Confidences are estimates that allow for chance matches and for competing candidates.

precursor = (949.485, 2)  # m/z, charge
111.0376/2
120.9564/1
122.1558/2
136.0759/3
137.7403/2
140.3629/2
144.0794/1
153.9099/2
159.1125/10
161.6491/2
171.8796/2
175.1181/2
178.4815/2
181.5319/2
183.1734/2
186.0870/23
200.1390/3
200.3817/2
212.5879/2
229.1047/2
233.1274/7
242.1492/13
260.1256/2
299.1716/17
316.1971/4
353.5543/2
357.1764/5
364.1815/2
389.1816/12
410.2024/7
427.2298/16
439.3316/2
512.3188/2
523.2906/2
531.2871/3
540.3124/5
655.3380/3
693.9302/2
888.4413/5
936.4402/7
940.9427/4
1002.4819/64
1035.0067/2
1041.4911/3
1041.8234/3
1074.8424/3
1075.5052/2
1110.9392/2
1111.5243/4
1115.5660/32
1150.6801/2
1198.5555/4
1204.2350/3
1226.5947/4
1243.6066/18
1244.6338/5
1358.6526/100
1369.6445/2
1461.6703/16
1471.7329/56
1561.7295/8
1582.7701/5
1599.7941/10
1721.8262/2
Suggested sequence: ANLQIDQINT[Formyl]DLNLER (0.85)
PTMs: formylation on T10
Elemental formula: C79H132N24O30
Explained intensity: 69%
Bond coverage: 10 of 15
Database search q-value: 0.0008
From protein: Myosin-9 (Myh9, Q8VDD5)
Neutral mass: 1896.955 Da
Residues the ladder does not order: A1-N2, T10-L12, N13-E15
Peak identities: 175.1181 [y(1)]; 186.0870 [b(2)]; 242.1492 [internal LQ]; 299.1716 [b(3)]; 357.1764 [internal QID]; 410.2024 [b(4)-NH3]; 427.2298 [b(4)]; 512.3188 [a(5)]; 523.2906 [b(5)-NH3]; 531.2871 [y(4)]; 540.3124 [b(5)]; 655.3380 [b(6)]; 888.4413 [y(7)]; 1002.4819 [y(8)]; 1115.5660 [y(9)]; 1226.5947 [y(10)-NH3]; 1358.6526 [y(11)]; 1471.7329 [y(12)]; 1582.7701 [y(13)-NH3]; 1599.7941 [y(13)]

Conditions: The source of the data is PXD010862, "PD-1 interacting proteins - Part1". Taxon: Mus musculus. Short-term expanded CD4+ T cells were lysed in n-dodecyl-β-maltoside buffer. Affinity purification was on Strep-Tactin beads with D-biotin elution, then tryptic digestion. Analysis was on an Orbitrap Fusion Lumos using DDA HCD for the spectral library and SWATH-MS for quantification. Recorded for this sample: material: CD4+ effector T cells; extract: Strep-Tactin affinity purification of PD-1 complexes. Proteins were subjected to digestion with trypsin. The measurements were made on Orbitrap Fusion Lumos. These are deconvoluted peaks, so an ion of higher charge, the precursor included, can appear at its 1+ m/z.